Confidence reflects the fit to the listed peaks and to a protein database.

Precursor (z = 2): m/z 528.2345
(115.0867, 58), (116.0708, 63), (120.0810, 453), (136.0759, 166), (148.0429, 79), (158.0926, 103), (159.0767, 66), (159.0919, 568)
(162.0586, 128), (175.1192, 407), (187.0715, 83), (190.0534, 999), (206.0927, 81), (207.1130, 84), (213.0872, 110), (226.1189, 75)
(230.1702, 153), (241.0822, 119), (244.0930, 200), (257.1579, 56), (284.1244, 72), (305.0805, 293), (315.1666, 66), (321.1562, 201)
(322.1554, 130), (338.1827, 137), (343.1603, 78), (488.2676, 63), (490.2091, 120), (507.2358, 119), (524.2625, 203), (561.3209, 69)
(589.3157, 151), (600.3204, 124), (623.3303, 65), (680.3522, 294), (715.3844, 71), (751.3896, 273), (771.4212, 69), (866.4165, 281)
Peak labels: 175.1192 [y1] | 338.1827 [y2] | 524.2625 [y3] | 623.3303 [y4] | 680.3522 [y5] | 751.3896 [y6] | 866.4165 [y7] | 190.0534 [b1] | 305.0805 [b2] | 158.0926 [y1-NH3] | 321.1562 [y2-NH3] | 507.2358 [y3-NH3] | 241.0822 [b2-CH4SO] | 162.0586 [a1] | 159.0767 [internal DA-CO] | 187.0715 [internal DA] | 244.0930 [internal DAG] | 343.1603 [internal DAGV] | 136.0759 [Y immonium] | 159.0919 [W immonium]
Suggested sequence: (ac)-M(ox)DAGVWYR (prob. 0.99)
Modifications: acetylation on the N-terminus and oxidation on M1; Precursor mass error: +0.2 ppm; Share of listed intensity explained: 69%; Species: Drosophila melanogaster; Measured neutral mass: 1054.454 Da; Residues whose order the peaks leave open: none

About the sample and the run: Species: Drosophila melanogaster. EdU pulse (about 10 min) or thymidine chase (30 min), formaldehyde fixation, click biotinylation, streptavidin capture; trypsin digestion, TMT10plex labelling, MudPIT LC-MS/MS on Exploris 480 (embryos) or Q Exactive HF (S2 cells), Proteome Discoverer search results. The sample: extract: iPOND streptavidin pull-down of EdU-labelled nascent chromatin; multiplexed conditions: EdU pulse and thymidine chase replicates. enzyme=trypsin. Fragmentation technique: HCD.